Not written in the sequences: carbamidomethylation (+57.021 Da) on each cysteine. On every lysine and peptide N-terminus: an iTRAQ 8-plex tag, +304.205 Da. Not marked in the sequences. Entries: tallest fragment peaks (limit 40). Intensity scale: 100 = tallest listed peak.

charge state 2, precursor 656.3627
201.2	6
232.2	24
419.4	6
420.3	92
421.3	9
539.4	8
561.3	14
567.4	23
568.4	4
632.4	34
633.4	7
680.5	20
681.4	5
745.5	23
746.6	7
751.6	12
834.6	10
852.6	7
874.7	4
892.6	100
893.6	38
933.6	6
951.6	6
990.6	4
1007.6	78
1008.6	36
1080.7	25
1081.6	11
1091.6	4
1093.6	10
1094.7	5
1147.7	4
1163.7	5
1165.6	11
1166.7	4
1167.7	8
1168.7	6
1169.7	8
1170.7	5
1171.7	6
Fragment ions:
mz,ion
232.2,y2
420.3,b1
421.3,b1 13C
539.4,a2
561.3,y5
567.4,b2
568.4,b2 13C
632.4,y6
633.4,y6 13C
680.5,b3
681.4,b3 13C
745.5,y7
746.6,y7 13C
751.6,b4
834.6,b5-H2O
852.6,b5
874.7,y8-H2O
892.6,y8
893.6,y8 13C
933.6,b6-H2O
951.6,b6
1080.7,b7
1081.6,b7 13C
Interpretation: DFLATVEGR
How sure: 99%
Also possible: none found
Calculated monoisotopic mass: 1310.7137 Da
Measured neutral mass: 1310.711 Da
Stretches of unproven order: G8-R9

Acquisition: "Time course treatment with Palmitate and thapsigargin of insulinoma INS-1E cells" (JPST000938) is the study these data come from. Sample source (organism): Rattus rattus. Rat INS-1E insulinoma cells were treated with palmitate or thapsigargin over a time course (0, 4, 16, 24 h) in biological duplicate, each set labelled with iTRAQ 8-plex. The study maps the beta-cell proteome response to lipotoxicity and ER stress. Recorded for this sample: material: INS-1E insulinoma cells; strain: INS-1E. Digestion: trypsin. Fragmentation by CID; spectra measured on LTQ Orbitrap Velos. Expect fragment mass errors of up to 0.5 m/z.